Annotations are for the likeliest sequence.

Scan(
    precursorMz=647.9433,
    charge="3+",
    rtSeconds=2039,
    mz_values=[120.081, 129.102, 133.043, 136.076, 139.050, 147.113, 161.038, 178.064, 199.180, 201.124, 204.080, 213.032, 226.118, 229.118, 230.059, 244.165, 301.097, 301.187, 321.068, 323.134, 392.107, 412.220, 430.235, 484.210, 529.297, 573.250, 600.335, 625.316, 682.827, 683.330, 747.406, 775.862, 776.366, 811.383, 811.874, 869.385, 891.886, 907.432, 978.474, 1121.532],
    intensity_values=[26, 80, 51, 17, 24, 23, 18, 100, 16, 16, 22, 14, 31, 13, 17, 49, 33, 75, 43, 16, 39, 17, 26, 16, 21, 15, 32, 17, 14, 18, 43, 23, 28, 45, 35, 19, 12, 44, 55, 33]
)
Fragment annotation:
m/z 147.113: y1
m/z 244.165: y2
m/z 301.187: y3
m/z 430.235: y4
m/z 529.297: y5
m/z 600.335: y6
m/z 747.406: y7
m/z 907.432: y8
m/z 978.474: y9
m/z 1121.532: y10
m/z 625.316: y11++
m/z 682.827: y12++
m/z 775.862: y14++
m/z 811.383: y15++
m/z 321.068: b2
m/z 392.107: b3
m/z 129.102: y1-H2O
m/z 412.220: y4-H2O
m/z 133.043: a1
m/z 201.124: internal-VE-CO
m/z 229.118: internal-VE
m/z 120.081: imm(F)
m/z 683.330: y12++ 13C
m/z 776.366: y14++ 13C
Proposed peptide: C[+57.0215]C[+57.0215]AADDKE[+14.0157]AC[+57.0215]FAVEGPK 0.90
Explained intensity: 67%
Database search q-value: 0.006
Measured neutral mass: 1940.808 Da

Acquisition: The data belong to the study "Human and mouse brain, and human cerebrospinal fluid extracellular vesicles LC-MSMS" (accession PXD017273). Organisms in this study: Homo sapiens and Mus musculus. Sample details: material: cerebrospinal fluid extracellular vesicles; extract: phosphatidylserine affinity capture (MagCapture), in-gel digestion. The proteins were cleaved with trypsin. Recorded with HCD fragmentation (instrument: Q Exactive HF).